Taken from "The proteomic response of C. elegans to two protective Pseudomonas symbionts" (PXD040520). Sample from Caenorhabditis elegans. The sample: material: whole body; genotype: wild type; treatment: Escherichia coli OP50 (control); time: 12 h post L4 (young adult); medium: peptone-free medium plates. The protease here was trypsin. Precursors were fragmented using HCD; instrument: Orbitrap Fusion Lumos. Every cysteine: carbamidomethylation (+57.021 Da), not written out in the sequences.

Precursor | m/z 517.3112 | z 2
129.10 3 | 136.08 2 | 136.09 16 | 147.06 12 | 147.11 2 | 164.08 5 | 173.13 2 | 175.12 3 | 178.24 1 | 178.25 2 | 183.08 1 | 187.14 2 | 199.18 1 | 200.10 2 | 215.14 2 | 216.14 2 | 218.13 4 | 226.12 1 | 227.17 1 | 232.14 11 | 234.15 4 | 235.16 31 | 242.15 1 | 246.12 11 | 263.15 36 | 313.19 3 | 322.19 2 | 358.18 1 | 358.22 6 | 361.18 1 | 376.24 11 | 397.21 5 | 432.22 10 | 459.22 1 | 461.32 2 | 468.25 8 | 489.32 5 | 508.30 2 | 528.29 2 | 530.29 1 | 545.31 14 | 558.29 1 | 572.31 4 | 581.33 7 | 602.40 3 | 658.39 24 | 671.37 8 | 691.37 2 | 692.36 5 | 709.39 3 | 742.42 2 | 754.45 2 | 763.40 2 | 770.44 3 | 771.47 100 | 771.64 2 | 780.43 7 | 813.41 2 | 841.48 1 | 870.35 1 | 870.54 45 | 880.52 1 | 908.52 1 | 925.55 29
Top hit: (+26.02)-HVILLAEGR
P(correct): 0.75
Could also be: something unlisted, probability 0.25
Observed mass: 1032.608 Da
Ions assigned: 136.09 -> a1 | 164.08 -> b1 | 175.12 -> y1 | 199.18 -> IL-CO internal | 227.17 -> IL internal | 232.14 -> y2 | 235.16 -> a2 | 263.15 -> b2 | 358.22 -> b3-H2O | 361.18 -> y3 | 376.24 -> b3 | 432.22 -> y4 | 461.32 -> a4 | 489.32 -> b4 | 508.30 -> parent-H2O 2+ | 545.31 -> y5 | 602.40 -> b5 | 658.39 -> y6 | 754.45 -> y7-NH3 | 771.47 -> y7 | 870.54 -> y8